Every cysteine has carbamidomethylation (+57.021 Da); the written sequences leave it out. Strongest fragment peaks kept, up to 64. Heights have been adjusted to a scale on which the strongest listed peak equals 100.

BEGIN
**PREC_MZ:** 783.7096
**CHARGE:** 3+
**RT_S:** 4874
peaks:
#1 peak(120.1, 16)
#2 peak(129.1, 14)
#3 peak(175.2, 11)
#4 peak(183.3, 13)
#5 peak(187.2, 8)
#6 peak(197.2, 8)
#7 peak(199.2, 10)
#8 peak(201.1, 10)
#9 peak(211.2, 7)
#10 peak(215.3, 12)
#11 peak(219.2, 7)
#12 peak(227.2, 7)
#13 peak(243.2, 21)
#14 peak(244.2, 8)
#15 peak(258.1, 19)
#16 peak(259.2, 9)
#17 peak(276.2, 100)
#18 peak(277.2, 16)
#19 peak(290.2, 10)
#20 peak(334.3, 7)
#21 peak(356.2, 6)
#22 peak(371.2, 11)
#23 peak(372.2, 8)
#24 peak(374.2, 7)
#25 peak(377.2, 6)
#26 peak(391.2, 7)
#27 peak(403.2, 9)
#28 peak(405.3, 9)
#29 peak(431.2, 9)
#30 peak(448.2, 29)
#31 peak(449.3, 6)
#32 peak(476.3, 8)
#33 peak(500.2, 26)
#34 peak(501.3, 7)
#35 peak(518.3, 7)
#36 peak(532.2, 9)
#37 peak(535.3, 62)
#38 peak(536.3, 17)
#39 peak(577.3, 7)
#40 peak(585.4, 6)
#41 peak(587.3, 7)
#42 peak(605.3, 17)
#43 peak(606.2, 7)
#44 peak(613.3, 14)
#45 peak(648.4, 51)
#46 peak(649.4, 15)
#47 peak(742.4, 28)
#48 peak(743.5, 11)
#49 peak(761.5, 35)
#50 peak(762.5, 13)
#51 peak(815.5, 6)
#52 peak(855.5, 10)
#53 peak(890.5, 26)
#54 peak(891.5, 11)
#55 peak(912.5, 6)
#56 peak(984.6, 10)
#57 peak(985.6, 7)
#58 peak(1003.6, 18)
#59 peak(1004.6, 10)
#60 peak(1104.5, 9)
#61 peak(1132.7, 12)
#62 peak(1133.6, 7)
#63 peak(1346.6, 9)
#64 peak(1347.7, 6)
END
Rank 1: AGEFAEPICELELELLSGDTR, 90%
Modified residues: only the fixed ones | Monoisotopic mass: 2348.1206 Da | Mass error: -5.8 ppm | Bond coverage: 16 of 20 | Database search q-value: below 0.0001 | Source protein: Inorganic triphosphatase (ygiF, P30871) | Taxon: Escherichia coli | Precursor neutral mass: 2348.107 Da
Annotated peaks: 175.2 = y1, 276.2 = y2, 391.2 = y3, 448.2 = y4, 535.3 = y5, 648.4 = y6, 761.5 = y7, 890.5 = y8, 1003.6 = y9, 1132.7 = y10, 129.1 = b2, 258.1 = b3, 405.3 = b4, 476.3 = b5, 605.3 = b6, 1104.5 = b10, 1346.6 = b12, 374.2 = y3-NH3, 431.2 = y4-NH3, 518.3 = y5-NH3, 587.3 = b6-H2O, 377.2 = a4, 577.3 = a6, 120.1 = imm(F), 449.3 = y4 isotope, 536.3 = y5 isotope, 606.2 = b6 isotope, 649.4 = y6 isotope, 762.5 = y7 isotope, 891.5 = y8 isotope, 1004.6 = y9 isotope, 1133.6 = y10 isotope, 1347.7 = b12 isotope

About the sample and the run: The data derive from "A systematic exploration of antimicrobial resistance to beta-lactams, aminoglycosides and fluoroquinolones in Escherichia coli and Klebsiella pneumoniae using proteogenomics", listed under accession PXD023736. The sample derives from Escherichia coli. Protease: trypsin. Measured on Orbitrap Fusion Lumos (HCD). Fragment tolerance: 0.5 m/z.